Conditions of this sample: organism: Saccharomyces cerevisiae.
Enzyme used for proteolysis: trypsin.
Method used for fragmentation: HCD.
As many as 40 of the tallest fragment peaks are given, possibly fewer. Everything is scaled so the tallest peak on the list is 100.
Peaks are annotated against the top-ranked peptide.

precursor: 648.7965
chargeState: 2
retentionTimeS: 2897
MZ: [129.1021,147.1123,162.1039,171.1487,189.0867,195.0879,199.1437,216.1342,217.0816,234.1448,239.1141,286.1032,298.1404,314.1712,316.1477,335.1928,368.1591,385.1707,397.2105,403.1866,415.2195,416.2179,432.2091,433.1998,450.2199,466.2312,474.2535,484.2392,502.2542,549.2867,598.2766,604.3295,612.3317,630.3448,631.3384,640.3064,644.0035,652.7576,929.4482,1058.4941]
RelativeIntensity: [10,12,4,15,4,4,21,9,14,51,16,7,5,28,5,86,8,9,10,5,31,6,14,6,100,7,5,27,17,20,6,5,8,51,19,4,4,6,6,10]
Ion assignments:
147.1123  y1
929.4482  y8
1058.4941  y9
598.2766  y10(2+)
239.1141  b2
368.1591  b3
129.1021  y1-H2O
Possible sequences:
* THEYQADAYAK (90%)
Modifications: none
Calculated monoisotopic mass: 1295.5782 Da
Intensity explained: 10%
Bonds covered: 4 of 10
Residues whose order the peaks leave open: Y4-A10